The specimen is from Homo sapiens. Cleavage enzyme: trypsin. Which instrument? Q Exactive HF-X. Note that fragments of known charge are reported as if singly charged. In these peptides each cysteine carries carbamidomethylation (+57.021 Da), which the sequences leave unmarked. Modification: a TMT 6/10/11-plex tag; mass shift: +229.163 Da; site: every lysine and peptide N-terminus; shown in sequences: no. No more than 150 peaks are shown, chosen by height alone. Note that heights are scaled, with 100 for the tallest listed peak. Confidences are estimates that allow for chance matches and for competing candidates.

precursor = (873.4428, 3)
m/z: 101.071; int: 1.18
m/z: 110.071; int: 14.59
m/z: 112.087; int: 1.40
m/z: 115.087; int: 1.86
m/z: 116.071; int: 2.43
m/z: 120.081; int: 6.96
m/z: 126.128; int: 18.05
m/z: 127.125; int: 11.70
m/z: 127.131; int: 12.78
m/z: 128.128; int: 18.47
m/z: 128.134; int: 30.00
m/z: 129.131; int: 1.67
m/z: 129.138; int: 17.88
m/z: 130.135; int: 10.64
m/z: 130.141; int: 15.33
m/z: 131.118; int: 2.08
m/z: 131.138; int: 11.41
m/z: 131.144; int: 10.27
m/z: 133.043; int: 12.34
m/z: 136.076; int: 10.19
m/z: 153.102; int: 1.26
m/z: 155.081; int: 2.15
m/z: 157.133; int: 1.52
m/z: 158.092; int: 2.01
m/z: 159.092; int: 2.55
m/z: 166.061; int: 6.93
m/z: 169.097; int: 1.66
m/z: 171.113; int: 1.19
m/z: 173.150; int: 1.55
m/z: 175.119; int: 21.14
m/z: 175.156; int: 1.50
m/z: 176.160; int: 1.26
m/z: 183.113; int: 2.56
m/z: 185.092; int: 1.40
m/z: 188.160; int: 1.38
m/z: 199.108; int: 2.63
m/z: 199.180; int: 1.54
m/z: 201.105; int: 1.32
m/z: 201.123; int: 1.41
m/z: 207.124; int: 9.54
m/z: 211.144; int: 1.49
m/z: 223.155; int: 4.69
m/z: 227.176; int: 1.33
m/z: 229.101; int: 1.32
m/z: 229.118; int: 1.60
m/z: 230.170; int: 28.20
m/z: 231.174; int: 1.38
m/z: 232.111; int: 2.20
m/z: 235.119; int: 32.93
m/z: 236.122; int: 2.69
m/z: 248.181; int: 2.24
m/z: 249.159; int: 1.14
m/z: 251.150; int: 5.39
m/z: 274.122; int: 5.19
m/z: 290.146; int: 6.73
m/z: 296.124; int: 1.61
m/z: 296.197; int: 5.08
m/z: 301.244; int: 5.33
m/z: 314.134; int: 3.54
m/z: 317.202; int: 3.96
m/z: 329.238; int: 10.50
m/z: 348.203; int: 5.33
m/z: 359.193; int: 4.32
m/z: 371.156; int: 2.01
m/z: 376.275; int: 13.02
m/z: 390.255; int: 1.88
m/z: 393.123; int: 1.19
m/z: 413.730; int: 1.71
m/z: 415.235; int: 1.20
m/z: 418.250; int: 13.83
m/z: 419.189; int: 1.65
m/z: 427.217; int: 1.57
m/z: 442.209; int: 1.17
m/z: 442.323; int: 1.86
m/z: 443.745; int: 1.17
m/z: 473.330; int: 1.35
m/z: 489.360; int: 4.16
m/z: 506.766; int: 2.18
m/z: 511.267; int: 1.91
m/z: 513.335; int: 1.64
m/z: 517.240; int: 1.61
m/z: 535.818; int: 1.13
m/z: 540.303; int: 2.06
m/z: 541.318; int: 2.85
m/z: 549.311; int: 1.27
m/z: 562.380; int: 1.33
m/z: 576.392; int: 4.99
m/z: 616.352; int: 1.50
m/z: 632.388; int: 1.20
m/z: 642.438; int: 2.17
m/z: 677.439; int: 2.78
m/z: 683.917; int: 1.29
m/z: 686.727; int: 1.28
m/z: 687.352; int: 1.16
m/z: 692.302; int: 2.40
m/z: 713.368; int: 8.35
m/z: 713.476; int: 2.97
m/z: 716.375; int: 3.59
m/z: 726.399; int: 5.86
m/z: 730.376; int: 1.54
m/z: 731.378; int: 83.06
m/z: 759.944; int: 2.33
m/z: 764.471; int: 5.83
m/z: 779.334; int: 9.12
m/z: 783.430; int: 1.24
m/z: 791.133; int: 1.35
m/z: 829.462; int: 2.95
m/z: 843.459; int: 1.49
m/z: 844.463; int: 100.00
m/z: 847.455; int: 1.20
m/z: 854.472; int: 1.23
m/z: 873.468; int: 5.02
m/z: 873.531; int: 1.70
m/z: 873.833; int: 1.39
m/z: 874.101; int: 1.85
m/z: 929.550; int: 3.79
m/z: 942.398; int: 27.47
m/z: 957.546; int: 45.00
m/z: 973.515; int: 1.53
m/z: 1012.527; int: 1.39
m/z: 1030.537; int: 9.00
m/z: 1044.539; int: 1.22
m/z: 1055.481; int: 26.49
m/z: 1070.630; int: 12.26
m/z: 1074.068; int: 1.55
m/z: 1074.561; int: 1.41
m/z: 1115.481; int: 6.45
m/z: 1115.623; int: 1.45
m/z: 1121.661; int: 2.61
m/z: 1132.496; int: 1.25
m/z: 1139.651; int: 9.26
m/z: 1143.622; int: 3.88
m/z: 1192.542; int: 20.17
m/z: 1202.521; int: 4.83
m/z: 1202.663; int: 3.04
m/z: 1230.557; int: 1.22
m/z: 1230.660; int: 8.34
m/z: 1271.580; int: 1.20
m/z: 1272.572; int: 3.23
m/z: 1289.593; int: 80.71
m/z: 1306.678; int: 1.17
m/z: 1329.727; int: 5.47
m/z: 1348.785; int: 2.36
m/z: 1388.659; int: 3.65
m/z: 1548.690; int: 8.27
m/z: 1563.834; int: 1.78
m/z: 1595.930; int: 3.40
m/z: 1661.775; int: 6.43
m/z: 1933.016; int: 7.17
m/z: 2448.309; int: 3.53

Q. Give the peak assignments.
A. 175.119 is y1, 290.146 is y2, 419.189 is y3, 692.302 is y5, 779.334 is y6, 942.398 is y7, 1055.481 is y8, 1192.542 is y9, 1289.593 is y10, 1388.659 is y11, 1548.690 is y12, 1661.775 is y13, 317.202 is b1, 418.250 is b2, 616.352 is b4, 731.378 is b5, 844.463 is b6, 957.546 is b7, 1070.630 is b8, 1230.660 is b9, 1329.727 is b10, 1563.834 is b12, 158.092 is y1-NH3, 1271.580 is y10-H2O, 1272.572 is y10-NH3, 713.368 is b5-H2O, 390.255 is a2, 929.550 is a7, 1202.663 is a9, 171.113 is int. TP-CO, 199.108 is int. TP, 199.180 is int. LI-CO, 201.123 is int. DL-CO, 207.124 is int. PH-CO, 223.155 is int. HL-CO, 227.176 is int. LI, 229.118 is int. DL, 235.119 is int. PH, 251.150 is int. HL, 274.122 is int. LC, 296.124 is int. PTD-H2O, 314.134 is int. PTD, 348.203 is int. PHL, 427.217 is int. PTDL, 511.267 is int. PHLY, 540.303 is int. PTDLI, 110.071 is imm H, 112.087 is imm R-NH3, 133.043 is imm C(cam), 136.076 is imm Y, 230.170 is tag ion, 126.128 is tag reporter, 127.125 is tag reporter, 127.131 is tag reporter, 128.128 is tag reporter, 128.134 is tag reporter, 129.131 is tag reporter, 129.138 is tag reporter, 130.135 is tag reporter, 130.141 is tag reporter, 131.138 is tag reporter, 131.144 is tag reporter, 231.174 is tag ion iso1, 236.122 is int. PH iso1

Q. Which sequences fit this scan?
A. STPTDLILCVPHLYSCLEDR - confident

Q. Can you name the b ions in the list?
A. b1, b2, b4, b5, b6, b7, b8, b9, b10 and b12.